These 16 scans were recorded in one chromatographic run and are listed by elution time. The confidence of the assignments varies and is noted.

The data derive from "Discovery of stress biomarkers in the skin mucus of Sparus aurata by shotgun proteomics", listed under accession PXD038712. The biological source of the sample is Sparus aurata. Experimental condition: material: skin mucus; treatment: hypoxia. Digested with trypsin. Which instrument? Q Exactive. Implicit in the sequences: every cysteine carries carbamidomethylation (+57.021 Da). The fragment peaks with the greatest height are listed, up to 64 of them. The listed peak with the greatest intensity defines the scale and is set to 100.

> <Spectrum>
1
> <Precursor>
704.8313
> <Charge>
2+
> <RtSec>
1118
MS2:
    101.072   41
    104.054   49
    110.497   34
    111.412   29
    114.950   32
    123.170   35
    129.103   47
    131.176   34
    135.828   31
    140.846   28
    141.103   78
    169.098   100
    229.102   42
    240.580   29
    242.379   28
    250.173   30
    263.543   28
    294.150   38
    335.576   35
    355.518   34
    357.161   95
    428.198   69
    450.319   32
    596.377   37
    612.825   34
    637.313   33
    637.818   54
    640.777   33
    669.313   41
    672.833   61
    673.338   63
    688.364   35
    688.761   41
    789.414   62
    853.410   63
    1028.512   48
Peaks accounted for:
  101.072 immonium Q
  104.054 immonium M
  129.103 y1-H2O
  141.103 a2
  169.098 b2
  294.150 y2
  357.161 internal-PMQ
  428.198 b4
  637.313 y11-CH4SO(2+)
  669.313 y11(2+)
  672.833 prec-CH4SO(2+)
  673.338 prec-CH4SO(2+)+i
  688.364 y6-CH4SO
  789.414 y7-CH4SO
  853.410 y7
Candidate: APMQQTTQQTM(+15.99)K
Posterior probability: 90%
Close rivals: n/a
Molecular formula: C56H97N17O21S2
Organism: Sparus aurata
Precursor neutral mass: 1407.648 Da
Stretches of unproven order: M3-Q4, T6-T10, M11-K12

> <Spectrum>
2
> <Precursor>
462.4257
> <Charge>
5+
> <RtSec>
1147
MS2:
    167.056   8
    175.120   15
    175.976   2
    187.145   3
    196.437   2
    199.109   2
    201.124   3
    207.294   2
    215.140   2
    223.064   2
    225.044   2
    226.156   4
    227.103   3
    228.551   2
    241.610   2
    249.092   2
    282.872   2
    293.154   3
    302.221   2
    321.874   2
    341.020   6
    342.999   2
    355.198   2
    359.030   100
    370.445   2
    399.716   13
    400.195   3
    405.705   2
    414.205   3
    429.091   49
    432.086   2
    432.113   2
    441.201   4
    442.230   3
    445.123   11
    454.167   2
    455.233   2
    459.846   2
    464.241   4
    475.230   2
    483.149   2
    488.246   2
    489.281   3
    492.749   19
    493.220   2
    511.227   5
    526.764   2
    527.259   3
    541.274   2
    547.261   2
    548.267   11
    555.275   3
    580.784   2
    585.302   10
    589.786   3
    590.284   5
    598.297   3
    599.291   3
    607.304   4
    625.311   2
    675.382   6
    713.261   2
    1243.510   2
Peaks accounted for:
  175.120 y1
  226.156 b2
  293.154 y5(2+)
  355.198 b3
  399.716 y7(2+)
  400.195 internal-GEGR
  414.205 b8(2+)
  455.233 y8-H2O(2+)
  464.241 y8(2+)
  488.246 y4
  492.749 y9(2+)
  526.764 b10(2+)
  548.267 y10-NH3(2+)
  555.275 b11(2+)
  585.302 y5
  589.786 b12-H2O(2+)
  590.284 b12-NH3(2+)
Candidate: KPEGDGSRPQGSQGEGRPPTDR
Posterior probability: 99%
Close rivals: n/a
Molecular formula: C92H150N34O36
Organism: Sparus aurata
Precursor neutral mass: 2307.092 Da
Stretches of unproven order: K1-P2, G4-R8, P9-Q10, S12-Q13, G16-R17, P19-D21

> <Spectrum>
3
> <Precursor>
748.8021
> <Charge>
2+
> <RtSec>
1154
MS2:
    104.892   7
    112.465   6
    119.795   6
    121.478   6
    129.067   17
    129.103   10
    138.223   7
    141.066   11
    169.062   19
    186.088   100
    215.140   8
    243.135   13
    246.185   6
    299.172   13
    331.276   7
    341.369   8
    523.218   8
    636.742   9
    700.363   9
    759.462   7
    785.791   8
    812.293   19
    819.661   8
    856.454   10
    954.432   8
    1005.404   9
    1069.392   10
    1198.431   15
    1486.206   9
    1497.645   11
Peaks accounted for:
  129.103 y1-H2O
  169.062 b2-NH3
  186.088 b2
  215.140 internal-IE-CO
  243.135 internal-IE
  299.172 b3
  523.218 y4
  812.293 y6
  1069.392 y8
  1198.431 y9
Candidate: GQIEEQCENM(+15.99)DK
Posterior probability: 90%
Close rivals: n/a
Molecular formula: C57H93N17O26S2
Organism: Sparus aurata
Precursor neutral mass: 1495.590 Da
Stretches of unproven order: G1-Q2, E5-Q6, C7-E8, N9-K12

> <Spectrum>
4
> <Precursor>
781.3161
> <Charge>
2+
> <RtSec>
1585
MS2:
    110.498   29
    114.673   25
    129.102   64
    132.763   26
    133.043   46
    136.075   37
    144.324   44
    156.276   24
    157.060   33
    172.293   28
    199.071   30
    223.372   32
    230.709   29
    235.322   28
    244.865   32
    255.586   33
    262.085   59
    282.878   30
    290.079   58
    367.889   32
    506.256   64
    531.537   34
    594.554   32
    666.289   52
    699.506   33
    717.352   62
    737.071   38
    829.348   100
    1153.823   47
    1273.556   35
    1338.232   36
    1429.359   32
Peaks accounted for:
  129.102 y1-H2O
  133.043 a1
  136.075 immonium Y
  262.085 a2
  290.079 b2
  506.256 y5
  666.289 y6
  829.348 y7
Candidate: CESENLYCSTGNK
Posterior probability: 90%
Close rivals: n/a
Molecular formula: C61H96N18O26S2
Organism: Sparus aurata
Precursor neutral mass: 1560.618 Da
Stretches of unproven order: C1-E2, S3-L6, S9-K13

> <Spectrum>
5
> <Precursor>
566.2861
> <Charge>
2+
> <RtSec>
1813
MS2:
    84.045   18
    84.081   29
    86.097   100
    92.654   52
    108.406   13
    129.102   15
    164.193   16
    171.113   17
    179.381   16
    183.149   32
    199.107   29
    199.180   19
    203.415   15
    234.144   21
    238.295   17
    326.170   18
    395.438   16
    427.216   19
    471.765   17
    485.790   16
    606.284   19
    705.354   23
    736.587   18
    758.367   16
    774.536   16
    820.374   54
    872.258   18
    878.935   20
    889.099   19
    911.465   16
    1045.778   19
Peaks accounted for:
  84.045 immonium Q-NH3
  86.097 immonium L/I
  171.113 a2
  199.107 b2
  326.170 internal-PLD
  427.216 b4
  606.284 y5
  705.354 y6
  820.374 y7
Candidate: TPLDVDSTQR
Posterior probability: 90%
Close rivals: n/a
Molecular formula: C46H78N14O19
Organism: Sparus aurata
Precursor neutral mass: 1130.558 Da
Stretches of unproven order: T1-P2, D6-R10

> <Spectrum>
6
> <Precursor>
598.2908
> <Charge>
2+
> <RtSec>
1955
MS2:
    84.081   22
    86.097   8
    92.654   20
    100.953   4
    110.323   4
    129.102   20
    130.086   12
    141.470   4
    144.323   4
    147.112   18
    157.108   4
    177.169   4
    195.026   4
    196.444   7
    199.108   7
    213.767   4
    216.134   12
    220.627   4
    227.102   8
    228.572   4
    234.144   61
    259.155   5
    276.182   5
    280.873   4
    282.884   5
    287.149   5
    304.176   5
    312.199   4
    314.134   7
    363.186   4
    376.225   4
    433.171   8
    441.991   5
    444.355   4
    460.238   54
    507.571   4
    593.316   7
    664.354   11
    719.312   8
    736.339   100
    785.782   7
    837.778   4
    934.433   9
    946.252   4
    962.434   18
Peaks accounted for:
  84.081 immonium K-NH3
  129.102 y1-H2O
  130.086 y1-NH3
  147.112 y1
  199.108 internal-PE-CO
  216.134 y2-H2O
  227.102 internal-PE
  234.144 y2
  276.182 a2
  287.149 b2-NH3
  304.176 b2
  314.134 internal-PES
  363.186 y3
  433.171 internal-PGYD
  460.238 y4
  719.312 b6-NH3
  736.339 b6
  934.433 a8
  962.434 b8
Candidate: RFPGYDPESK
Posterior probability: 99%
Close rivals: n/a
Molecular formula: C54H78N14O17
Organism: Sparus aurata
Precursor neutral mass: 1194.567 Da
Stretches of unproven order: R1-F2, P3-D6

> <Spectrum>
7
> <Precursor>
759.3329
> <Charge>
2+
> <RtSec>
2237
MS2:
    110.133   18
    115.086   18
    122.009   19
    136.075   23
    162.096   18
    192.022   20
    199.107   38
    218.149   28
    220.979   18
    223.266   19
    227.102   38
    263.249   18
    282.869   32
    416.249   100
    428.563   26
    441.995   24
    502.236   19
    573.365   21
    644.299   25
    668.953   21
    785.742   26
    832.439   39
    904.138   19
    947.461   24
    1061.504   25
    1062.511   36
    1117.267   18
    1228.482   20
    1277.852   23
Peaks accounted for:
  218.149 y2
  416.249 y4
  644.299 y12(2+)
  832.439 y8
  947.461 y9
  1061.504 y10
Candidate: DDPENDSSELPTAK
Posterior probability: 90%
Close rivals: n/a
Molecular formula: C61H96N16O29
Organism: Sparus aurata
Precursor neutral mass: 1516.651 Da
Stretches of unproven order: P3-E4, S7-L10, P11-T12, A13-K14

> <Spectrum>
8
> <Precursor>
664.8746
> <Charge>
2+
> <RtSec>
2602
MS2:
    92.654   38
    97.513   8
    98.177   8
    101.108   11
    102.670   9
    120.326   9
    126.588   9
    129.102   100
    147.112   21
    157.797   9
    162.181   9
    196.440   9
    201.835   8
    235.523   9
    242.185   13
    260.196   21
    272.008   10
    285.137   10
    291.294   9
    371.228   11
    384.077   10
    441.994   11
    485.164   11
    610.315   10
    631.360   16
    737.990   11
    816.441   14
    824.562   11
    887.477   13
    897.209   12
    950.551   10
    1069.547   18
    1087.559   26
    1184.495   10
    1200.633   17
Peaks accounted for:
  101.108 a1
  129.102 y1-H2O
  147.112 y1
  242.185 b2
  260.196 y2
  371.228 b3
  610.315 b6-NH3
  631.360 y5
  816.441 y7
  887.477 y8
  1069.547 b10
  1087.559 y10
  1200.633 y11
Candidate: KLEAANAELELK
Posterior probability: 99%
Close rivals: n/a
Molecular formula: C58H101N15O20
Organism: Sparus aurata
Precursor neutral mass: 1327.735 Da
Stretches of unproven order: N6-A7, E8-E10

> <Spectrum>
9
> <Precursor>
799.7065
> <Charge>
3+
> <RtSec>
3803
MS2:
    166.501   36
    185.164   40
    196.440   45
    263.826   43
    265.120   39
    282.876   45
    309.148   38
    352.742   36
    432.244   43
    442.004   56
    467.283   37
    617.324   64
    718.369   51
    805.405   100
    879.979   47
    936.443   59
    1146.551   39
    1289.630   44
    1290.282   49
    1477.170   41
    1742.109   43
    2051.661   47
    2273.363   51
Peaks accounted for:
  185.164 a2
  432.244 y4
  617.324 y6
  718.369 y7
  805.405 y8
  936.443 y9
Candidate: IVTSEVTATGEEDEMSTANGEVK
Posterior probability: 60%
Close rivals: anything else, 40%
Precursor neutral mass: 2396.098 Da

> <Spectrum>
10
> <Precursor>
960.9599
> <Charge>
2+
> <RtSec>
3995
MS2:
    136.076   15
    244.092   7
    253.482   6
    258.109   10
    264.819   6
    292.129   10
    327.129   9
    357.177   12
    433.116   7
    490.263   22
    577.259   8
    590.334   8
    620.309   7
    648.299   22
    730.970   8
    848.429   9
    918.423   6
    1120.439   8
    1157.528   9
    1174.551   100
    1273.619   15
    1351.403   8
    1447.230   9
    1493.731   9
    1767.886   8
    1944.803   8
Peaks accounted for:
  136.076 immonium Y
  244.092 internal-DAG
  292.129 internal-AGY
  327.129 internal-PND
  357.177 b4
  490.263 y5
  620.309 a7
  648.299 b7
  848.429 y8
  1157.528 y11-NH3
  1174.551 y11
  1273.619 y12
Candidate: AAVDAGYVPNDMQVGQTGK
Posterior probability: 90%
Close rivals: n/a
Molecular formula: C81H129N23O29S
Organism: Sparus aurata
Precursor neutral mass: 1919.905 Da
Stretches of unproven order: A1-D4, A5-Y7, P9-D11, M12-V14, G15-K19

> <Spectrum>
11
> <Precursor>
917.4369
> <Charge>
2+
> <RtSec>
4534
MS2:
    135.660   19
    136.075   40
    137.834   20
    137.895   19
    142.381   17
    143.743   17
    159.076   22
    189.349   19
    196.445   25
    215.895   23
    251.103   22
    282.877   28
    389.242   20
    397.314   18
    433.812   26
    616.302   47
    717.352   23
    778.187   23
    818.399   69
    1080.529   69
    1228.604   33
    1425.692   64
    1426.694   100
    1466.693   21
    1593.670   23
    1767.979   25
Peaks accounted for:
  136.075 immonium Y
  159.076 internal-GT
  251.103 b2
  616.302 y6
  717.352 y7
  818.399 y8
  1080.529 y10
  1425.692 y13
  1426.694 y13+i
Candidate: YSGTPTFYVTTPSEGAR
Posterior probability: 90%
Close rivals: n/a
Molecular formula: C82H120N20O28
Organism: Sparus aurata
Precursor neutral mass: 1832.859 Da
Stretches of unproven order: Y1-S2, G3-T4, P5-F7, Y8-V9, P12-R17

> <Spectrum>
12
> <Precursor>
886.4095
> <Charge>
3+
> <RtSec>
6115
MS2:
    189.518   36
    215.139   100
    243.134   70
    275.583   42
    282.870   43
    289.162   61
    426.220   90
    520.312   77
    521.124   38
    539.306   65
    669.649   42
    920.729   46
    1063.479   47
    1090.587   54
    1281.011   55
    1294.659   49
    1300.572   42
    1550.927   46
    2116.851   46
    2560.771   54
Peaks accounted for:
  215.139 a2
  243.134 b2
  289.162 y2
  426.220 y3
  539.306 y4
Candidate: LECDWEEITSTGPDGDTVILHNR
Posterior probability: 60%
Close rivals: anything else, 40%
Precursor neutral mass: 2656.207 Da

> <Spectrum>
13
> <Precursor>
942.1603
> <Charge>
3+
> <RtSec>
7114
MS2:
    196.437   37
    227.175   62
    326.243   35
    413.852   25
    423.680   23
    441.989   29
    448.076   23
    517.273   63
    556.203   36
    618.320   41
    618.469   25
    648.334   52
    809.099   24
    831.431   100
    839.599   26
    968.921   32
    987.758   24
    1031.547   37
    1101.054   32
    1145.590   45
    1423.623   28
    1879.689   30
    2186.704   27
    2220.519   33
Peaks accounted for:
  227.175 b2
  326.243 b3
  517.273 y5
  618.320 y6
  831.431 y8
  1031.547 y10
  1145.590 y11
Candidate: ILVLGGDEPTNINTELNTVNVTPSASR
Posterior probability: 90%
Close rivals: n/a
Molecular formula: C120H202N34O44
Organism: Sparus aurata
Precursor neutral mass: 2823.459 Da
Stretches of unproven order: L4-L16, T18-V19, N20-V21, P23-R27

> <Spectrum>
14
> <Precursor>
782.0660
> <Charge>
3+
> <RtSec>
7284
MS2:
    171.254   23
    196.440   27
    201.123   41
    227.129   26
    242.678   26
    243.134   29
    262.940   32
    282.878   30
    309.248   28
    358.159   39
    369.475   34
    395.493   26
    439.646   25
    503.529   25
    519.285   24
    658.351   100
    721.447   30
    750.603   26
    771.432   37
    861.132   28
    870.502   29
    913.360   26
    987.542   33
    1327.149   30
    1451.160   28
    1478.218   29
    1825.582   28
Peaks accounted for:
  243.134 b2
  658.351 y6
  771.432 y7
  870.502 y8
Candidate: ELNTLNVSCNSLEVLPEGLSR
Posterior probability: 60%
Close rivals: anything else, 40%
Precursor neutral mass: 2343.176 Da

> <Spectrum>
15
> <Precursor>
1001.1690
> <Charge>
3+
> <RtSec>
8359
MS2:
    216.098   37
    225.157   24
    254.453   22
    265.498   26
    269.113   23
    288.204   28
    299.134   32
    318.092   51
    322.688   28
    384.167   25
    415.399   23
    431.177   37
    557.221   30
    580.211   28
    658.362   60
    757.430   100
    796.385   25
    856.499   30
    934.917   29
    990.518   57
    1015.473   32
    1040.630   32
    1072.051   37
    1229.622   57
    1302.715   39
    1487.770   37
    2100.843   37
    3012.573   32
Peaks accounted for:
  288.204 y2
  318.092 internal-SDD
  431.177 b4
  658.362 y8
  757.430 y9
  856.499 y10
  1040.630 y12
  1229.622 y24(2+)
  1302.715 y14
Candidate: ISDDISTQYPVVDHEFDALVVGAGGAGLR
Posterior probability: 90%
Close rivals: n/a
Molecular formula: C132H205N35O45
Organism: Sparus aurata
Precursor neutral mass: 3000.485 Da
Stretches of unproven order: I1-D4, S6-E15, F16-D17, A18-L19, G22-G27, L28-R29

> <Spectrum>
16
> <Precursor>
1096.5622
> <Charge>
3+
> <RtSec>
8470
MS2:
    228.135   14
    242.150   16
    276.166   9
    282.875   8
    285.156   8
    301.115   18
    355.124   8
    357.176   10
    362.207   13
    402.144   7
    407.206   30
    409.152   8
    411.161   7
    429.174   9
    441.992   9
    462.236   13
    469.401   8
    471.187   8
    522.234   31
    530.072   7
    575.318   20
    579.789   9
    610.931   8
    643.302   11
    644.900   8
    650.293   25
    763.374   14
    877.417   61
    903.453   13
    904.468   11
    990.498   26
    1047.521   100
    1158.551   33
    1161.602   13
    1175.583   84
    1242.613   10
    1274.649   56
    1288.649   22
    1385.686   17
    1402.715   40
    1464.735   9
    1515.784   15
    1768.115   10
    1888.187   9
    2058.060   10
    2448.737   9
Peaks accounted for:
  228.135 internal-QV
  242.150 internal-LQ
  276.166 y2
  285.156 internal-VQG
  301.115 internal-QGD
  357.176 internal-LQD
  362.207 b3
  407.206 y3
  429.174 internal-QQGD
  522.234 y4
  575.318 b6
  650.293 y5
  763.374 y6
  877.417 y7
  903.453 b9
  1158.551 y10-NH3
  1175.583 y10
  1274.649 y11
  1288.649 b13
  1385.686 y12-NH3
  1402.715 y12
  1515.784 y13
Candidate: IFTGGVAEQSGLQQGDALLQVQGINLQDMTR
Posterior probability: 99%
Close rivals: n/a
Molecular formula: C140H231N41O48S
Organism: Sparus aurata
Precursor neutral mass: 3286.665 Da
Stretches of unproven order: I1-T3, G4-V6, A7-Q9, S10-Q13, Q14-L18, Q22-I24, T30-R31